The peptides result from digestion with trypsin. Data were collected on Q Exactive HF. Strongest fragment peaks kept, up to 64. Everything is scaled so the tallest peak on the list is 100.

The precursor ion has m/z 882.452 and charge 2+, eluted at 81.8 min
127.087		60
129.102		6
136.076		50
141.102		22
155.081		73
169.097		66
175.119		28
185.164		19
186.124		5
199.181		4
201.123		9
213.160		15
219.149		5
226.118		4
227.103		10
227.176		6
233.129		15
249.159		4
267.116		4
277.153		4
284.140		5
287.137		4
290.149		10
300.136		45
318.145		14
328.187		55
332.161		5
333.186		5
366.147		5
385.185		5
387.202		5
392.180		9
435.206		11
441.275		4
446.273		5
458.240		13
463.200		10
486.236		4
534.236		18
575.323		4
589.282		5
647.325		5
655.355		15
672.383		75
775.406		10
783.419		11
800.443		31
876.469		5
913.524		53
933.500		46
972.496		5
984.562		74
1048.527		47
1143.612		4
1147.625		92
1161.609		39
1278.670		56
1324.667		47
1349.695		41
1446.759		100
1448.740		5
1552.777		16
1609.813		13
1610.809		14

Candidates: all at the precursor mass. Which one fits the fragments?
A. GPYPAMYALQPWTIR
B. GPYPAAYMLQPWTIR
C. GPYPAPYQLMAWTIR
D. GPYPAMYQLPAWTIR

Option A: GPYPAMYALQPWTIR.

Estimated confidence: firm, 99%
Peaks accounted for:
175.12 y1
575.32 y4
672.38 y5
800.44 y6
913.52 y7
984.56 y8
1147.63 y9
1278.67 y10
1349.70 y11
1446.76 y12
1609.81 y13
155.08 b2
318.15 b3
486.24 b5
655.36 y5-NH3
783.42 y6-NH3
300.14 b3-H2O
127.09 a2
290.15 a3
458.24 a5
141.10 int(PA-CO)
169.10 int(PA)
226.12 int(QP)
284.14 int(PW)
332.16 int(YPA)
366.15 int(AMY)
385.19 int(PWT)
463.20 int(YPAM)
534.24 int(PAMYA)
647.33 int(PAMYAL)
136.08 imm. Y
1610.81 y13 M+1